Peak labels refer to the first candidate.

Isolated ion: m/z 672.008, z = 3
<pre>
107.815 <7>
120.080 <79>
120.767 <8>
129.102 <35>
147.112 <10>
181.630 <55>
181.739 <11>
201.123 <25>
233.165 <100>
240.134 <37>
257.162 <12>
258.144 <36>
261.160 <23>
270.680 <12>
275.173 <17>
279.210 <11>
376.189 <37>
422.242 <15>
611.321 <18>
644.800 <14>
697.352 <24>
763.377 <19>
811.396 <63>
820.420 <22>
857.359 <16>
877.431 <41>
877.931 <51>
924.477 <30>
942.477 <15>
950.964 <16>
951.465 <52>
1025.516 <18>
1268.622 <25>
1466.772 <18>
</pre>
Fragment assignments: imm. F = 120.080 | y1-H2O = 129.102 | y1 = 147.112 | a2 = 233.165 | y2-H2O = 257.162 | y2-NH3 = 258.144 | b2 = 261.160 | y2 = 275.173 | b3 = 376.189 | y3 = 422.242 | y6 = 697.352 | y13²⁺ = 763.377 | y7 = 811.396 | y15²⁺ = 877.431 | y15²⁺ M+1 = 877.931 | y8 = 924.477 | y16²⁺ = 950.964 | y9 = 1025.516 | y11 = 1268.622
Leading candidate: IFDIEKDQTLNSSTFQK
Estimated confidence: almost certain
PTMs: none
Elemental formula: C89H140N22O31
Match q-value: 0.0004
Precursor neutral mass: 2013.002 Da
Order not shown by the fragments: E5-K6, D7-Q8, S12-T14

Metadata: Sample species: Arabidopsis thaliana. Sample conditions: genotype: DCS3 overexpression (HA tag); treatment: immunoprecipitation bait DCS3 (HA tag). The digest was prepared with trypsin. The mass spectrometer used was Orbitrap Fusion, with HCD as the fragmentation method.